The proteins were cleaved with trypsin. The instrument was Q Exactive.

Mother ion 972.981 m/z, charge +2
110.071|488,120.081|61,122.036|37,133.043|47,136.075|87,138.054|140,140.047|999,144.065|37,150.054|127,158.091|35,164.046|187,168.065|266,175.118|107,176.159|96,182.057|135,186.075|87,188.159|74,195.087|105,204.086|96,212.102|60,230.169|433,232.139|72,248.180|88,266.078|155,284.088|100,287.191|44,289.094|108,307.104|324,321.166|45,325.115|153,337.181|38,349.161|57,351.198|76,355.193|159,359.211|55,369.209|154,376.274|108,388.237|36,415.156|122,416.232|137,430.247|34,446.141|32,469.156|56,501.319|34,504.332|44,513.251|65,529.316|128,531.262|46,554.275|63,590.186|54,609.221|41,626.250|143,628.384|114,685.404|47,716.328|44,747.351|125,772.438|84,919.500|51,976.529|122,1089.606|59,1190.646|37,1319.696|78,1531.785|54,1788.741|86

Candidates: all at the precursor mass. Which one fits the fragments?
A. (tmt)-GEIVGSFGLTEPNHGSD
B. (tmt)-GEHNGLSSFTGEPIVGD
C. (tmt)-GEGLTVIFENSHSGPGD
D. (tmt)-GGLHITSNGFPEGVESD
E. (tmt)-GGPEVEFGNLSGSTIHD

Choose A, (tmt)-GEIVGSFGLTEPNHGSD. Matches among the b and y ions: 13 for A, 2 for B, 2 for C, 1 for D and 2 for E.

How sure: 99%
Fragment matches:
110.071	imm(H)
230.169	intact tag
626.250	y6
416.232	b2
529.316	b3
976.529	b8
415.156	y4
628.384	b4
772.438	b6
1319.696	b11
120.081	imm(F)
1089.606	b9
349.161	int PNH
919.500	b7
685.404	b5
287.191	b1
609.221	y6-NH3
1190.646	b10
388.237	a2
501.319	a3